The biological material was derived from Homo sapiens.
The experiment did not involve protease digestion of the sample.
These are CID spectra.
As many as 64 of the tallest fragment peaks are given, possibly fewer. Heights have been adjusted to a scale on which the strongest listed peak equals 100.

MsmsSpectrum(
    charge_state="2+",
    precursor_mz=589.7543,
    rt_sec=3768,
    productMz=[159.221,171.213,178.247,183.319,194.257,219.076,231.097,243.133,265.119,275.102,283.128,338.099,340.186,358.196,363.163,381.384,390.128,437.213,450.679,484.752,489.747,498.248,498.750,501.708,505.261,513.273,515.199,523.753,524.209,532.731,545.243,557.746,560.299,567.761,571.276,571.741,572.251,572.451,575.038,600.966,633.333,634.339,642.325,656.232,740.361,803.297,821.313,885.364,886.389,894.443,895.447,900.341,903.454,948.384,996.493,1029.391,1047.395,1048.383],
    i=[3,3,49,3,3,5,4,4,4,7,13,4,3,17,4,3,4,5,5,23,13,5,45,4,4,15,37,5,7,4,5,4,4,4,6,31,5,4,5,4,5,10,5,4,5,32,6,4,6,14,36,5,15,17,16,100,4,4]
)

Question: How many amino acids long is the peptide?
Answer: It contains 9 residues.

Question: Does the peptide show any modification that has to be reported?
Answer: No modifications to list.

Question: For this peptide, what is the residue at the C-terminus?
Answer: Leucine or isoleucine [L/I].

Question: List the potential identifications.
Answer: EYDEHFPEI, 99%

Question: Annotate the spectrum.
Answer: [(243.133, "y2-H2O"), (265.119, "a2"), (275.102, "b2-H2O"), (340.186, "y3-H2O"), (358.196, "y3"), (390.128, "b3-H2O"), (450.679, "b7-H2O^2+"), (505.261, "y4"), (515.199, "b8-H2O^2+"), (524.209, "b8^2+"), (642.325, "y5"), (656.232, "b5-H2O"), (803.297, "b6-H2O"), (821.313, "b6"), (886.389, "y7"), (900.341, "b7-H2O"), (1029.391, "b8-H2O"), (1047.395, "b8")]
Probable co-eluting peptide: GEHLPVGGFTY/2 at m/z 588.79, with y2 283.128, b4 437.213, b6 633.333, y7 740.361, b9 894.443